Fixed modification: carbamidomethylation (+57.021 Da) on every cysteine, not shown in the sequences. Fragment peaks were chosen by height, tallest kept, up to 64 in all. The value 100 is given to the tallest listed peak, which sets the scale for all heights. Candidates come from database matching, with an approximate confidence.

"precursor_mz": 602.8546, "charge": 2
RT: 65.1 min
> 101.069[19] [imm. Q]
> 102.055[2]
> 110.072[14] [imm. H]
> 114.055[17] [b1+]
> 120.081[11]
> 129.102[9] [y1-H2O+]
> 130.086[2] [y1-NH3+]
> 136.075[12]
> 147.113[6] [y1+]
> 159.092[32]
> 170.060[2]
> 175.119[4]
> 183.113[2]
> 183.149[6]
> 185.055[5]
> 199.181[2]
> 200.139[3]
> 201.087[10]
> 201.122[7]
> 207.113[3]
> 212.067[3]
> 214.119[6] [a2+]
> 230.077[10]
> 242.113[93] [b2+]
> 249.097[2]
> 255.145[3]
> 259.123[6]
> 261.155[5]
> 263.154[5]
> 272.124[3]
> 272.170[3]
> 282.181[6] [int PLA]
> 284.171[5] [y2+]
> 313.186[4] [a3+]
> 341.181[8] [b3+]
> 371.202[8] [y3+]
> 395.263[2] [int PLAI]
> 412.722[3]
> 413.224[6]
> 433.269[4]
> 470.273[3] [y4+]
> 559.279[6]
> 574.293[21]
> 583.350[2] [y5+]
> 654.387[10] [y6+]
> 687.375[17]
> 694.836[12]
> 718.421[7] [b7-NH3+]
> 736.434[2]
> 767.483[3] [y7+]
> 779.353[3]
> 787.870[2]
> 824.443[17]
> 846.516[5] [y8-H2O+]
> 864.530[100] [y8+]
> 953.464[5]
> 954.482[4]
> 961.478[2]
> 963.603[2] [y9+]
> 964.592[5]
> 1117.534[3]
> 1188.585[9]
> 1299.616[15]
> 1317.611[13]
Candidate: (+42.01)-AQVPLAIVSHK
Posterior probability: 0.99
Formula: C55H93N15O15
Error: -2.4 ppm
Explained intensity: 53%
Protein: NADH dehydrogenase [ubiquinone] 1 beta subcomplex subunit 9 (ND-B22, Q9VJZ4)
Taxon: Drosophila melanogaster
Order not fixed by the main ion series: none

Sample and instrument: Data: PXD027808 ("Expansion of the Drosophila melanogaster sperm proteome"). Organism: Drosophila melanogaster. Experimental condition: strain: w1118; material: sperm from seminal vesicles; time: 7 days old; medium: cornmeal medium. Digestion protease: trypsin. These spectra were measured on Q Exactive.